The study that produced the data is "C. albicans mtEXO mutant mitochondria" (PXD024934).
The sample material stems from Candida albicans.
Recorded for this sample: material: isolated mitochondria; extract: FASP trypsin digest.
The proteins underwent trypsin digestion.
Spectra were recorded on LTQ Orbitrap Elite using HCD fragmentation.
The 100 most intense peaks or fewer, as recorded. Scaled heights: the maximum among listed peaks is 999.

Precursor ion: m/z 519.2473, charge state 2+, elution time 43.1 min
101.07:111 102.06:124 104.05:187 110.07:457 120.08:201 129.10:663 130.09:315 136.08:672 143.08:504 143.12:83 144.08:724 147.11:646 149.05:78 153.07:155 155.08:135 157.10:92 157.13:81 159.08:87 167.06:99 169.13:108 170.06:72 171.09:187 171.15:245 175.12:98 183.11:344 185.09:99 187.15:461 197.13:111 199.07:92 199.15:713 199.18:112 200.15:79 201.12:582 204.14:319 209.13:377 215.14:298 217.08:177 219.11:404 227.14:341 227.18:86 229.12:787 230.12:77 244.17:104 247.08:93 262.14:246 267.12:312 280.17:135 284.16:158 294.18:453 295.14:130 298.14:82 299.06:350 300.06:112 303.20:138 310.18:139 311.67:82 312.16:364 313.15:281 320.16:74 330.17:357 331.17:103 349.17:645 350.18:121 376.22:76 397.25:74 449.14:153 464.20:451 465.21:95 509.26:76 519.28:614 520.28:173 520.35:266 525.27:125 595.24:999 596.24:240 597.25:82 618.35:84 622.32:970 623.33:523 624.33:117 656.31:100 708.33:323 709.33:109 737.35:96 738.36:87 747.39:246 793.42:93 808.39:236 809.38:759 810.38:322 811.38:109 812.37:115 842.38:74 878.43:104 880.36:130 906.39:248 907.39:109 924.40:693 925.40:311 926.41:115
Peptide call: IDTIMDSDK
Posterior probability: 99%
Lower-ranked matches: none
Mods: none | Molecular formula: C42H72N10O18S | Calculated mass: 1036.4747 Da | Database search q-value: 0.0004 | From protein: Multiple drug resistance-associated protein-like transporter 1 (MLT1, Q5A762) | Protein positions: 1561-1569 | Organism: Candida albicans | Order taken from the database: none
Ion assignments: 104.05 -> immonium M, 129.10 -> y1-H2O, 130.09 -> y1-NH3, 147.11 -> y1, 201.12 -> a2, 229.12 -> b2, 230.12 -> b2 isotope, 262.14 -> y2, 312.16 -> b3-H2O, 330.17 -> b3, 331.17 -> y3-H2O, 349.17 -> y3, 350.18 -> y3 isotope, 449.14 -> internal MDSD, 464.20 -> y4, 465.21 -> y4 isotope, 595.24 -> y5, 596.24 -> y5 isotope, 597.25 -> y5 2nd isotope, 708.33 -> y6, 709.33 -> y6 isotope, 809.38 -> y7, 810.38 -> y7 isotope, 811.38 -> y7 2nd isotope, 906.39 -> y8-H2O, 907.39 -> y8-H2O isotope, 924.40 -> y8, 925.40 -> y8 isotope, 926.41 -> y8 2nd isotope